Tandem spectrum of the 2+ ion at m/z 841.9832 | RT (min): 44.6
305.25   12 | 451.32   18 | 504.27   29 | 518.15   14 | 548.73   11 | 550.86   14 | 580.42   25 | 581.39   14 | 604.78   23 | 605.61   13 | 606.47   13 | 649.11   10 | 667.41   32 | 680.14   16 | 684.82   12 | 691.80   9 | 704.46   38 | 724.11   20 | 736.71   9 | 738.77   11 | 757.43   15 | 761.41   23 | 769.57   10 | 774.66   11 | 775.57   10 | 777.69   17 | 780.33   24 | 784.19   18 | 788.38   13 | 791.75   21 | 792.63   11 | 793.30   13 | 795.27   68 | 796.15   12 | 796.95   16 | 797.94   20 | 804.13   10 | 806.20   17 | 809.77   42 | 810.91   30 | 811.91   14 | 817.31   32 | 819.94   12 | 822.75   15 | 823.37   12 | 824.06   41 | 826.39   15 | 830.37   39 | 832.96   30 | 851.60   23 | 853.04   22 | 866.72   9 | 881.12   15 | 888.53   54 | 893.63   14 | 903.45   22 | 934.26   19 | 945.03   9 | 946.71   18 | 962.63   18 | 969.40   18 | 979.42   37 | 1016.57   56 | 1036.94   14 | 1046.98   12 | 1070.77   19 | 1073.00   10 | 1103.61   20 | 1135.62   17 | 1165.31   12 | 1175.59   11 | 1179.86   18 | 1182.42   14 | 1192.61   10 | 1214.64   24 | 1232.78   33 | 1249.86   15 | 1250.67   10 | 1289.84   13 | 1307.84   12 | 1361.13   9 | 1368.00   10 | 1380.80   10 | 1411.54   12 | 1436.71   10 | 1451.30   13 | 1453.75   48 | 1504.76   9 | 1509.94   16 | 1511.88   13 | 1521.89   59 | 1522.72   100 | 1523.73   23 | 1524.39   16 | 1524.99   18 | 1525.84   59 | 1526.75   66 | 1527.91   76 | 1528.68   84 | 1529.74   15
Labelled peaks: 451.32 = y1, 504.27 = b2, 580.42 = y2, 667.41 = y3, 704.46 = b4, 780.33 = y4, 832.96 = precursor-H2O 2+, 851.60 = y5, 903.45 = b6, 979.42 = y6, 1016.57 = b7, 1103.61 = b8, 1214.64 = b9-H2O, 1232.78 = b9, 1307.84 = y9
Match: [TMTpro]-AQAEQALSEK[TMTpro]
Est. probability: 0.99
Precursor mass error: +1.3 ppm; Cleavages seen: 8 of 9; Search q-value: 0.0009; Species: Mus musculus; Order taken from the database: A3-E4

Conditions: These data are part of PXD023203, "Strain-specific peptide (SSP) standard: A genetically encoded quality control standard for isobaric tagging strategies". Species: Mus musculus. Conditions of this sample: material: liver; mixed channels: liver from 8 mouse strains (129S1/SvImJ, A/J, C57BL/6J, CAST/EiJ, NOD/ShiLtJ, NZO/HlLtJ, PWK/PhJ, WSB/EiJ). enzyme=trypsin. Note that the data were acquired on Orbitrap Eclipse with CID fragmentation. MS2 resolution: low (0.5 m/z tolerance).